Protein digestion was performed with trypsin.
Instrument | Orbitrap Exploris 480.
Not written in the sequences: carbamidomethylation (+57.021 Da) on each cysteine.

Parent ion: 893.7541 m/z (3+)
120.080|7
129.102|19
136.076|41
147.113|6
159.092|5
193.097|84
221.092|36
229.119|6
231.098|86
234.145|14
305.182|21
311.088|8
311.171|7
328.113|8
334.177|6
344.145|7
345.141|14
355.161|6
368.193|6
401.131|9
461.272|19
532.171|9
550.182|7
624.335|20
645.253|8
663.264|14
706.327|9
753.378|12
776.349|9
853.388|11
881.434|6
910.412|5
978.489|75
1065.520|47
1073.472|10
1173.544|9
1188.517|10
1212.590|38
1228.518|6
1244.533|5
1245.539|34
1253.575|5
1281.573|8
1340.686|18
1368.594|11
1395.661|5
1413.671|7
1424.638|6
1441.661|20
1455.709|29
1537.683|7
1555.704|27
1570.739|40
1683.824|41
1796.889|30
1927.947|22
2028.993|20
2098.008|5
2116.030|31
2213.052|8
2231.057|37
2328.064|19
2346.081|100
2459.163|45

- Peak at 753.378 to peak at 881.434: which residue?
  The gap is 128.056, which matches glutamine (Q), residue mass 128.059.

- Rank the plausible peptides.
    GYIDDSTMLLDDKFSPQEYGVASK (99%)

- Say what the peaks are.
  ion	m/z
F immonium	120.08
y1-18	129.10
Y immonium	136.08
y1	147.11
a2	193.10
b2	221.09
internal ID	229.12
y2	234.15
y3	305.18
b3	334.18
internal IDD	344.15
internal PQE	355.16
y5	461.27
y6	624.34
y7	753.38
y8	881.43
y9	978.49
y10	1065.52
y21^2	1173.54
y11	1212.59
y12	1340.69
y13	1455.71
y14	1570.74
y15	1683.82
y17	1927.95
y18	2028.99
y19-18	2098.01
y19	2116.03
y20-18	2213.05
y20	2231.06
y21-18	2328.06
y21	2346.08
y22	2459.16